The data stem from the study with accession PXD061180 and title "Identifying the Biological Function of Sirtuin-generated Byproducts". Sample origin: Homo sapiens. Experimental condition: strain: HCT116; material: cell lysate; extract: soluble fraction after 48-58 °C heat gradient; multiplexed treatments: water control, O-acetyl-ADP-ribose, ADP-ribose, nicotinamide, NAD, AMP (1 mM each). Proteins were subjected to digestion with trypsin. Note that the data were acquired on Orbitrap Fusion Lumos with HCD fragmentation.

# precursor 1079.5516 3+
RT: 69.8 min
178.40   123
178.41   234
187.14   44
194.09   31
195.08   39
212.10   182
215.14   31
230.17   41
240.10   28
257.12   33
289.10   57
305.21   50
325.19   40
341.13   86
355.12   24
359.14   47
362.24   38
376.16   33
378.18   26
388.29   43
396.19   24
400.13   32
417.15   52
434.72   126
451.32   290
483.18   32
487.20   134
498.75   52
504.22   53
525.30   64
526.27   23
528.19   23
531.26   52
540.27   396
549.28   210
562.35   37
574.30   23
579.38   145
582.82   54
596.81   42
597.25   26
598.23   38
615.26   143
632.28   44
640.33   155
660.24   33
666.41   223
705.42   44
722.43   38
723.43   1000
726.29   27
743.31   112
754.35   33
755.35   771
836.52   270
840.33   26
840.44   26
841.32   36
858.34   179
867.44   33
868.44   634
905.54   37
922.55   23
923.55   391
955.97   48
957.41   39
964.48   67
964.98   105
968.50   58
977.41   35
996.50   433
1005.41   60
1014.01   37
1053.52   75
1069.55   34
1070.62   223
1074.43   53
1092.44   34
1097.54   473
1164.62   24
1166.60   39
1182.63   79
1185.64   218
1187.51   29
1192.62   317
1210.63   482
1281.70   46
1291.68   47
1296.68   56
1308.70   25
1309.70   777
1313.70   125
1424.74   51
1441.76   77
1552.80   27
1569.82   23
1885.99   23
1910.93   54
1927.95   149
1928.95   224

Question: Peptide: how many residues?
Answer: Residues: 23.

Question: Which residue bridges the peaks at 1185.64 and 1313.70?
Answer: That is a gap of 128.06, so it matches glutamine (Q) (residue mass 128.06).

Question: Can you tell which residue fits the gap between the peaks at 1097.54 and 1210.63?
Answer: Here the gap is 113.09, a match for leucine or isoleucine (L/I) with its residue mass of 113.08.

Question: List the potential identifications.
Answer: (+304.21)-GYDDLQTIVPTC(+57.02)QQQDFSIGSQK(+304.21)
Assignment confidence: secure

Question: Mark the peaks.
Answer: 451.32: y1 | 579.38: y2 | 666.41: y3 | 723.43: y4 | 836.52: y5 | 923.55: y6 | 1070.62: y7 | 1185.64: y8 | 1313.70: y9 | 1441.76: y10 | 1569.82: y11 | 1927.95: y14 | 964.48: y14++ | 1014.01: y15++ | 362.24: b1 | 525.30: b2 | 640.33: b3 | 755.35: b4 | 868.44: b5 | 996.50: b6 | 1097.54: b7 | 1210.63: b8 | 1309.70: b9 | 562.35: y2-NH3 | 705.42: y4-H2O | 905.54: y6-H2O | 1296.68: y9-NH3 | 1424.74: y10-NH3 | 1552.80: y11-NH3 | 1910.93: y14-NH3 | 955.97: y14-NH3++ | 1192.62: b8-H2O | 1291.68: b9-H2O | 840.44: a5 | 968.50: a6 | 1069.55: a7 | 1182.63: a8 | 1281.70: a9 | 187.14: int(TI-CO) | 215.14: int(TI) | 257.12: int(QQ) | 289.10: int(C(+57.02)Q) | 341.13: int(PTC(+57.02)-H2O) | 359.14: int(PTC(+57.02)) | 417.15: int(C(+57.02)QQ) | 487.20: int(PTC(+57.02)Q) | 615.26: int(PTC(+57.02)QQ) | 743.31: int(PTC(+57.02)QQQ) | 305.21: whole tag | 964.98: y14++ isotope | 1928.95: y14 isotope

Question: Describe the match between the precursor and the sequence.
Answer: The theoretical value, m/z 1079.5512, yields a relative error of +0.4 ppm.